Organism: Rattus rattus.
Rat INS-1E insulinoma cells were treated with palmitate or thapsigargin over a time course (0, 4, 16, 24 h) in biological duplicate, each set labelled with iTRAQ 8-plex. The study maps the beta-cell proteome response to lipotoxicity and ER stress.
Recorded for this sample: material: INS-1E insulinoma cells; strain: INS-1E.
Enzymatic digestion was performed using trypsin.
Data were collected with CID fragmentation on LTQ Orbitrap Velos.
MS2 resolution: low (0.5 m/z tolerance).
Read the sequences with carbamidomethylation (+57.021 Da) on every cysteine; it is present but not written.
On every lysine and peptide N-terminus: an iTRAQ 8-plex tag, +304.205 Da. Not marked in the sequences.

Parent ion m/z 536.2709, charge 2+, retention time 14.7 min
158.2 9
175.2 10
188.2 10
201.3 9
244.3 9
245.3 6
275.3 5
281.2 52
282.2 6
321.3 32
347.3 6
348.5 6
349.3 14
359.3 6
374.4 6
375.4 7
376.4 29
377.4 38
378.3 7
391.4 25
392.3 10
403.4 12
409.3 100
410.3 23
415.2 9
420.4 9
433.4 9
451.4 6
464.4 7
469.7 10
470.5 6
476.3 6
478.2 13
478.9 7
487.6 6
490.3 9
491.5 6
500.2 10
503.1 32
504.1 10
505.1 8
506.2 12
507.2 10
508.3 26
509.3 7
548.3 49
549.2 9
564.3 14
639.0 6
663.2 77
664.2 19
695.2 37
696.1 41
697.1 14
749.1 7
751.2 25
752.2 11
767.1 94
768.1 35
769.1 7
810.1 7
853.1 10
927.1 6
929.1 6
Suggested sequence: AGDDFSR
Reliability: very strong, 99%
PTMs: only the fixed ones | Theoretical neutral mass: 1070.5299 Da | Precursor error: -2.5 ppm | Bonds covered: 5 of 6 | Precursor neutral mass: 1070.527 Da | Residues the ladder does not order: F5-S6
Labelled peaks: 175.2 [y(1)] | 409.3 [y(3)] | 696.1 [y(6)] | 376.4 [b(1)] | 433.4 [b(2)] | 548.3 [b(3)] | 663.2 [b(4)] | 506.2 [y(4)-H2O] | 415.2 [b(2)-H2O] | 410.3 [y(3) M+1] | 549.2 [b(3) M+1] | 664.2 [b(4) M+1] | 697.1 [y(6) M+1]